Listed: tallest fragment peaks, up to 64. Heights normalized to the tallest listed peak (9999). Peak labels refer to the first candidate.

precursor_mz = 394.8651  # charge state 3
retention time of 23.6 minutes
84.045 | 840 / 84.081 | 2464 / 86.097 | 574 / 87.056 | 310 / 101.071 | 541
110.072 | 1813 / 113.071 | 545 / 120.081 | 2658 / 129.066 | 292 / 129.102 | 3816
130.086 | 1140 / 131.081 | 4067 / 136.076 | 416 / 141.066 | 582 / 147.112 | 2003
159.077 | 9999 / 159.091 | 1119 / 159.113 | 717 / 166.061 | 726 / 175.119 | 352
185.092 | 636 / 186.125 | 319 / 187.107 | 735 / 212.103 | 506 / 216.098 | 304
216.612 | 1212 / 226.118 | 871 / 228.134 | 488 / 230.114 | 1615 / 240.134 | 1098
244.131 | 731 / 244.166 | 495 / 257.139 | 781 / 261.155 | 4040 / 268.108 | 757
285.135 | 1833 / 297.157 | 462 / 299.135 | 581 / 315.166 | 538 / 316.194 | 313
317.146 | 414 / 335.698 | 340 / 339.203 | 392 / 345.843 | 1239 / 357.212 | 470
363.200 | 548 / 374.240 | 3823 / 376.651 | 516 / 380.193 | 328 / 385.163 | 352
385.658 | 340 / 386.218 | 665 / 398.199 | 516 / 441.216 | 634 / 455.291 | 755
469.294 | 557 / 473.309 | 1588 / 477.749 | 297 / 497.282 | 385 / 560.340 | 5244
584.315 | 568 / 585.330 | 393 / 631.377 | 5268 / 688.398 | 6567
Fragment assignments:
- 129.102: y1-H2O
- 120.081: imm. F
- 84.081: imm. K-NH3
- 147.112: y1
- 285.135: b2
- 110.072: imm. H
- 345.843: y8^3
- 130.086: y1-NH3
- 159.091: imm. W
- 84.045: imm. Q-NH3
- 257.139: a2
- 441.216: y7-NH3^2
- 584.315: y5
- 101.071: imm. Q
- 497.282: y4
- 87.056: imm. N
First choice: FHWQSHNVK - 0.95; or FHWQSHVNK - 0.05
Two adjacent residues could be the other way round.
Calculated monoisotopic mass: 1181.5730 Da
Explained intensity: 26%
Source protein: Unconventional myosin-If (Myo1f, P70248)
Position in protein: 7-15
Organism: Mus musculus
Observed mass: 1181.573 Da
Residues the ladder does not order: W3-Q4, H6-V8
Looks chimeric with: TGASVLNK (2+, m/z 395.23): b2 159.077, b3 230.114, y2 261.155, b4 317.146, y3 374.240, y4 473.309, y5 560.340, y6 631.377, y7 688.398

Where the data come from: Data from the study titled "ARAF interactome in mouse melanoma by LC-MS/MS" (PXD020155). The biological material was derived from Mus musculus. Experimental condition: strain: NRAS-mutated mouse melanoma cells; material: cultured melanoma cells; medium: HAM F-12 with 10% fetal bovine serum; extract: anti-ARAF immunoprecipitation, on-bead tryptic digest. For digestion, trypsin was used. The instrument was Q Exactive HF-X, and the fragmentation method was HCD.